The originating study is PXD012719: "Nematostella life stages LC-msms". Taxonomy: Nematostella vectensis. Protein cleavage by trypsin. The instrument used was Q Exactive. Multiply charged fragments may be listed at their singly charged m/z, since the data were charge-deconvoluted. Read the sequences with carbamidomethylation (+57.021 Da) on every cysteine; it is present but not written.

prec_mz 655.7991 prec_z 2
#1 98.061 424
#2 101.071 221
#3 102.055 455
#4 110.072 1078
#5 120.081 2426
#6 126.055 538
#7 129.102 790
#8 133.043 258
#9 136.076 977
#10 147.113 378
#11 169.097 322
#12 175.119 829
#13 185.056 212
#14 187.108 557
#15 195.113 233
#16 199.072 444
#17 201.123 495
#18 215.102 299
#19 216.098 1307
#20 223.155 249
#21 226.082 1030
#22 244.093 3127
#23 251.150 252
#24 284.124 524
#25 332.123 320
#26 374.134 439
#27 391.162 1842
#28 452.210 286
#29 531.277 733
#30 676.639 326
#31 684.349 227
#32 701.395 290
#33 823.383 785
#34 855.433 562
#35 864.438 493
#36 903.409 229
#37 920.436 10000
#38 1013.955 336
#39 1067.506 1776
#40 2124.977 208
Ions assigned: y1 (175.119); y6 (823.383); y7 (920.436); y8 (1067.506); b2 (244.093); b3 (391.162); y7-NH3 (903.409); y7-NH3++ (452.210); b2-H2O (226.082); b3-NH3 (374.134); a2 (216.098); imm(Q) (101.071); imm(E) (102.055); imm(F) (120.081); imm(Y) (136.076)
Best candidate: NEFPGNQWYR 0.90
Formula: C60H79N17O17
Calculated mass: 1309.5840 Da
Mass error: -0.3 ppm
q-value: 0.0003
Species: Nematostella vectensis
Measured neutral mass: 1309.584 Da